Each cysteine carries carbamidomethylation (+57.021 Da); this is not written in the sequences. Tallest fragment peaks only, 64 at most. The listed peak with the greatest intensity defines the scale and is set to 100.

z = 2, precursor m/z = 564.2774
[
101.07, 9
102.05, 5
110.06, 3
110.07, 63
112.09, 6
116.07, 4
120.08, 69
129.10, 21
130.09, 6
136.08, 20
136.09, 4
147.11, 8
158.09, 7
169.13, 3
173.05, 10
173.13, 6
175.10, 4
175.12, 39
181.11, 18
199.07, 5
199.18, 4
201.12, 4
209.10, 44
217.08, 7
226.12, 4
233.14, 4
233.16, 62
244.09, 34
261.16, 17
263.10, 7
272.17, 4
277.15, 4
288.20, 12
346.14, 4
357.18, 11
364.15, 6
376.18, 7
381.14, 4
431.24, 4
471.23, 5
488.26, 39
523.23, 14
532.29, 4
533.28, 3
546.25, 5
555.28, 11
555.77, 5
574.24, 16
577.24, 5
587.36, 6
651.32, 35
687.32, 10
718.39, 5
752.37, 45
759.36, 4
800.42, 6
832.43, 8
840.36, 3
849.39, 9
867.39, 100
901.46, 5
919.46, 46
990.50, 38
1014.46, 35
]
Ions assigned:
- immonium Q, 101.07
- immonium R-NH3, 112.09
- immonium F, 120.08
- immonium Y, 136.08
- y1-NH3, 158.09
- y1, 175.12
- internal DT-H2O, 199.07
- internal DT, 217.08
- a2, 233.16
- b2, 261.16
- internal FD, 263.10
- internal FDT-H2O, 346.14
- internal FDT, 364.15
- b3, 376.18
- y4, 431.24
- y5-NH3, 471.23
- y5, 488.26
- y6, 651.32
- y7, 752.37
- y8-H2O, 849.39
- y8, 867.39
- y9, 1014.46
Proposed sequence: IFDTYGGAQR, firm, 99%
Formula: C50H74N14O16 | Intensity explained: 53% | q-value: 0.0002 | Protein match: ELMO domain-containing protein 2 (Elmod2, Q8BGF6) | Precursor neutral mass: 1126.540 Da | Residues the ladder does not order: G7-Q9

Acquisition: Organism: Mus musculus. Sample conditions: genotype: wild type; material: spleen; extract: integral membrane fraction (carbonate-extracted); time: adult. Digested with trypsin.